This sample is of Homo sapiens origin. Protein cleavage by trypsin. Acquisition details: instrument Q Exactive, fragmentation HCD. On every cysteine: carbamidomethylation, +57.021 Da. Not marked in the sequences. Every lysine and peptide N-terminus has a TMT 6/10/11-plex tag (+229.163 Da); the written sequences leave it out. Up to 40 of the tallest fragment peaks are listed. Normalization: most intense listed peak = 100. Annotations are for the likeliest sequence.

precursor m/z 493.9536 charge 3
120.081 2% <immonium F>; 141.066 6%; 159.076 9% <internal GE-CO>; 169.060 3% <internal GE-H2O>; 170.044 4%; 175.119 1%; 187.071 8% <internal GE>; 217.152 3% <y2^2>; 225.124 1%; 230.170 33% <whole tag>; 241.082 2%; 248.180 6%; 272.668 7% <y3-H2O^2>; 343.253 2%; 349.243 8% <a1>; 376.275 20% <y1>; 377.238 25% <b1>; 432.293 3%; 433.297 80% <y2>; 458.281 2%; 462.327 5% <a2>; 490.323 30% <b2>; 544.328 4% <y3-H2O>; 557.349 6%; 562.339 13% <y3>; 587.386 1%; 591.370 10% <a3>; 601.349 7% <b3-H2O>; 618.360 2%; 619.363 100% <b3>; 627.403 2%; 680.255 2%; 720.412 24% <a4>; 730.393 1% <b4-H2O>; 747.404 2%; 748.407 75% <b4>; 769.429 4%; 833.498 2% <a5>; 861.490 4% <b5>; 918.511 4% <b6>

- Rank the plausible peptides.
  FLEELGEGK [high]

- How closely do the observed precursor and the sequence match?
  The theoretical m/z is 493.9535, which gives an error of +0.2 ppm.

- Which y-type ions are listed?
  y1, y2 and y3.

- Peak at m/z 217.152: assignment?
  Assignment for m/z 217.152: y2^2, i.e. the last 2 residues (GK), charge 2+.